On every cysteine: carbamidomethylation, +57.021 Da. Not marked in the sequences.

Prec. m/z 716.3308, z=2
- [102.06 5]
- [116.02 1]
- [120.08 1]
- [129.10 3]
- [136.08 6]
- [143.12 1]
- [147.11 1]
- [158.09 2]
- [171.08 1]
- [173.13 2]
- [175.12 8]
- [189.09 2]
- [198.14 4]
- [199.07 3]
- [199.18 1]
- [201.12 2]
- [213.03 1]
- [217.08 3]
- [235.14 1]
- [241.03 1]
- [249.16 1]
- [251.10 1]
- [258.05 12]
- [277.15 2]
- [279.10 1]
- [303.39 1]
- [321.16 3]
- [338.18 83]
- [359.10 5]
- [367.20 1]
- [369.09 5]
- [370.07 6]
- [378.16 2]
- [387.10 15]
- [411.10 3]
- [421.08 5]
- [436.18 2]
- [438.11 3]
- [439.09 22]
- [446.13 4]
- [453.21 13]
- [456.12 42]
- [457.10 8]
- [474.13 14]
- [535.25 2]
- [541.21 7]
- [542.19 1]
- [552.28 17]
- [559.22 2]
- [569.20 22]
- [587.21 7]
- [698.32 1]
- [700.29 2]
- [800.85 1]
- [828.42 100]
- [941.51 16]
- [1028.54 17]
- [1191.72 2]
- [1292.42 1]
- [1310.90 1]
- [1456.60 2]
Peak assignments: 102.06 (immonium E); 136.08 (immonium Y); 158.09 (y(1)-NH3); 173.13 (internal SI-CO); 175.12 (y(1)); 189.09 (internal ES-CO); 199.07 (internal ES-H2O); 201.12 (internal SI); 217.08 (internal ES); 249.16 (internal LY-CO); 251.10 (internal DY-CO); 258.05 (b(2)-NH3); 277.15 (internal LY); 279.10 (internal DY); 321.16 (y(2)-NH3); 338.18 (y(2)); 378.16 (internal YVD); 387.10 (b(3)-NH3); 436.18 (y(3)-NH3); 453.21 (y(3)); 474.13 (b(4)-NH3); 535.25 (y(4)-NH3); 552.28 (y(4)); 587.21 (b(5)-NH3); 698.32 (y(5)-NH3); 700.29 (b(6)-NH3); 828.42 (y(6)); 941.51 (y(7)); 1028.54 (y(8))
Putative IDs:
1. CNESILYVDYR	firm
Mods: only the fixed ones
Formula: C62H94N16O21S
Calculated monoisotopic mass: 1430.6500 Da
Error: -2.1 ppm
Intensity explained: 68%
Backbone bonds with an ion: 7 of 10
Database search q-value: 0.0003
Species: Schistosoma mansoni
Observed mass: 1430.647 Da
Order not fixed by the main ion series: C1-E3, L6-Y7

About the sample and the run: The biological source of the sample is Schistosoma mansoni. Sample details: material: esophageal fragment of adult worm; time: adult, 45 days after mouse infection. Cleavage enzyme: trypsin. Mass spectrometer: Q Exactive HF.